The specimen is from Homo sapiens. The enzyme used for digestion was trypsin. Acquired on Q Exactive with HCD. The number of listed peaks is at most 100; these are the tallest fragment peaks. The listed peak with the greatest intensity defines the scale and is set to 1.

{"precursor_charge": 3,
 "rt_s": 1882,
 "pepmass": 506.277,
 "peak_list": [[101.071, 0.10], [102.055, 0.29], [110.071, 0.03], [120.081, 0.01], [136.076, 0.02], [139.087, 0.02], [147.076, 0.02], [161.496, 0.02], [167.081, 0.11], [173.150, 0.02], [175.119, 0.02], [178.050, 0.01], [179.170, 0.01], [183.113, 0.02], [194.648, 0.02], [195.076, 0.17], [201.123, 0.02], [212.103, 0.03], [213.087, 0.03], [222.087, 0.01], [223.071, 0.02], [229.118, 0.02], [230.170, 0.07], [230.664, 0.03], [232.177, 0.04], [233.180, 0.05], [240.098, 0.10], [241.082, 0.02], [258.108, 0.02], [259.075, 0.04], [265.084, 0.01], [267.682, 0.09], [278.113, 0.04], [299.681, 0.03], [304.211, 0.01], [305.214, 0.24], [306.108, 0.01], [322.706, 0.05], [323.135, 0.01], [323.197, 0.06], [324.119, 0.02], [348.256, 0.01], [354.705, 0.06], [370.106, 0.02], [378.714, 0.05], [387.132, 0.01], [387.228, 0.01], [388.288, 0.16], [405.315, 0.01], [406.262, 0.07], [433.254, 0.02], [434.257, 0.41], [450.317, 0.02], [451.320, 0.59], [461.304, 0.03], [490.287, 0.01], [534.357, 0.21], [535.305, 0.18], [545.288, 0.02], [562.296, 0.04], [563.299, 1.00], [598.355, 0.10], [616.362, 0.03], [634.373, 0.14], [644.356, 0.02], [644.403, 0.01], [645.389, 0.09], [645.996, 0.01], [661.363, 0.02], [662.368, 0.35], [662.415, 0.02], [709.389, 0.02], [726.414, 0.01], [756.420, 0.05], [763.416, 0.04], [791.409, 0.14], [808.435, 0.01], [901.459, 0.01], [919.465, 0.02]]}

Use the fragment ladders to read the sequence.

Precursor record: m/z 506.277 | charge 3+ | neutral mass 1515.809 Da.

Starting from water plus a proton (19.018), the y series reads from the C-terminus:
y1 451.320: +432.302 = K(+304.21)
y2 598.355: +147.035 = M(+15.99)
y3 726.414: +128.059 = Q
Last y -> MH+ (whole peptide): 790.40 = unidentified residues

b ions, from the N-terminus, starting at a proton (1.007):
b1 434.257: +433.250 = E with the terminal +304.21
b2 563.299: +129.042 = E
b3 662.368: +99.069 = V
b4 791.409: +129.041 = E
b5 919.465: +128.056 = Q
From the end of the b ladder to the whole peptide (MH+, less water): 579.34 = a mass that would fit K(+304.21) + M(+15.99)

Peptide matched to the spectrum: [TMTpro]-EEVEQM[Oxidation]K[TMTpro], computed mass 1515.810 Da.

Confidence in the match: secure
Matched peaks: 563.299 -> b2, 451.320 -> y1, 434.257 -> b1, 662.368 -> b3, 102.055 -> imm(E), 305.214 -> cleaved tag, 534.357 -> y2-CH4SO, 535.305 -> a2, 634.373 -> a3, 791.409 -> b4, 598.355 -> y2, 240.098 -> internal-EQ-H2O, 101.071 -> imm(Q), 267.682 -> y2-CH4SO^2, 406.262 -> a1, 763.416 -> a4, 299.681 -> y2^2, 662.415 -> y3-CH4SO, 545.288 -> b2-H2O, 201.123 -> internal-EV-CO, 919.465 -> b5, 229.118 -> internal-EV, 709.389 -> y3-NH3, 644.356 -> b3-H2O, 258.108 -> internal-EQ, 901.459 -> b5-H2O, 726.414 -> y3